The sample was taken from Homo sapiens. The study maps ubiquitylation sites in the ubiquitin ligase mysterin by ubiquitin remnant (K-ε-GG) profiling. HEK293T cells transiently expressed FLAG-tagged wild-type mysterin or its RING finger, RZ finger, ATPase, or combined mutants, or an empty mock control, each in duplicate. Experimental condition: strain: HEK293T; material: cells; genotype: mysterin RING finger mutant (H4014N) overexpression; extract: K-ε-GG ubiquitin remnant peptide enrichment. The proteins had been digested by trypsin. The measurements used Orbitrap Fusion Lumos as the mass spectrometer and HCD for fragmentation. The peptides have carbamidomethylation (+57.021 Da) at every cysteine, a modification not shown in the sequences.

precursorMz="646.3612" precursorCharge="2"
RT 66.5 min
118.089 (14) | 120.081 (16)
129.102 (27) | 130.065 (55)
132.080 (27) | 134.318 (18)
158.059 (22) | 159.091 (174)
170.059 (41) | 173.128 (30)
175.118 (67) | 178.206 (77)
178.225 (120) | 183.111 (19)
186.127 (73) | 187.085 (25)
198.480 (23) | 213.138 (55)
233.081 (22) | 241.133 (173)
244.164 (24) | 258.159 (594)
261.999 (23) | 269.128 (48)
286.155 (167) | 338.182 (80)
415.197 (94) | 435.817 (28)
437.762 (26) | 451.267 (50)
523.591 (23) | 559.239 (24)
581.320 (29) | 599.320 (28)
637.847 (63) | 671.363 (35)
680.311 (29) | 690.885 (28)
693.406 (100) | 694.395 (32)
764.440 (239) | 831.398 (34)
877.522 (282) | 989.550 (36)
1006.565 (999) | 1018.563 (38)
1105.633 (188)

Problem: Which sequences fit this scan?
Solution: WVELAK(gg)LYR
P(correct): 99%
Could also be: n/a

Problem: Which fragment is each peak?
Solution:
imm(W) 159.091
y1 175.118
a2 258.159
b2 286.155
y2 338.182
b3 415.197
y3 451.267
b5 599.320
prec-NH3 2+ 637.847
y4 693.406
y5 764.440
y6 877.522
y7 1006.565
y8 1105.633

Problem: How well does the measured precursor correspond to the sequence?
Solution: Taking 646.3615 as the calculated m/z, the error equals -0.5 ppm.